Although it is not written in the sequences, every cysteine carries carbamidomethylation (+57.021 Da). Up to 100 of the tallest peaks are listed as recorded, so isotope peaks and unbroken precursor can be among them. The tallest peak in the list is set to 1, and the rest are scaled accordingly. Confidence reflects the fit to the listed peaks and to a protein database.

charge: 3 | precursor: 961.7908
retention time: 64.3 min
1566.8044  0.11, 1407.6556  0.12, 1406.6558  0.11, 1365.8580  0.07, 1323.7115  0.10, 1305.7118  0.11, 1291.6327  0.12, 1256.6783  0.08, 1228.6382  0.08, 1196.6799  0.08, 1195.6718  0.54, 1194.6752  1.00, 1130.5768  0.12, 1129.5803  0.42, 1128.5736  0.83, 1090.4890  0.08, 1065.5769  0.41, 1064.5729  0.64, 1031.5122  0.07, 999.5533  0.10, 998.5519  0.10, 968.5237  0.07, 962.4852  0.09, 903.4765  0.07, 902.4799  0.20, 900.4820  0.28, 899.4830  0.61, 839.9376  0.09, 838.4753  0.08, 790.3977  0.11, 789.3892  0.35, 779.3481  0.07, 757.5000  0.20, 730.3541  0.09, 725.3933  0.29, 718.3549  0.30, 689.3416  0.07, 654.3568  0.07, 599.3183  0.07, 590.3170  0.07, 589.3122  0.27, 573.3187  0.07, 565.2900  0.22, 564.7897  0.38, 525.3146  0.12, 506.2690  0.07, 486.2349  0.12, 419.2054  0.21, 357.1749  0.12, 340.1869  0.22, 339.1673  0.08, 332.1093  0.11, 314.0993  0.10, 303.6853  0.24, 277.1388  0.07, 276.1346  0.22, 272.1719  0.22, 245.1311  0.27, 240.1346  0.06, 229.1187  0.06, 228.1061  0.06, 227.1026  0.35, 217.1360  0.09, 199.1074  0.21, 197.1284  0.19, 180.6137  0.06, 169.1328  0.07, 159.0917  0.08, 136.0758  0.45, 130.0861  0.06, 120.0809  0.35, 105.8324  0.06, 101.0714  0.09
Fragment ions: 1128.5736: y10, 1064.5729: y10-CH4SO, 136.0758: immonium Y, 1129.5803: y10+i, 1065.5769: y10-CH4SO+i, 564.7897: y10(2+), 789.3892: y7, 120.0809: immonium F, 718.3549: y6, 725.3933: y7-CH4SO, 589.3122: y5, 272.1719: y2, 565.2900: y10(2+)+i, 340.1869: int(PEI), 419.2054: y3, 902.4799: y8, 1130.5768: y10+2i, 1291.6327: y11, 1407.6556: y12+i, 357.1749: int(QID), 525.3146: y5-CH4SO, 332.1093: b3, 1406.6558: y12, 790.3977: y7+i, 314.0993: b3-H2O, 101.0714: immonium Q, 838.4753: y8-CH4SO, 1031.5122: y9, 590.3170: y5+i, 903.4765: y8+i, 654.3568: y6-CH4SO
ID: DSEMGQQSLLFQIDYPEIAEGIM[+15.9949]PR
Certainty: good, 90%
Modified residues: oxidation on M23; Elemental formula: C125H195N31O43S2; Calculated monoisotopic mass: 2882.3466 Da; Bonds covered: 11 of 24; From protein: Splicing factor 3A subunit 2 (SF3A2, Q15428); Protein positions: 124-148; Species: Homo sapiens; Precursor neutral mass: 2882.351 Da

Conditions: Digestion was done with trypsin. Fragmentation: HCD.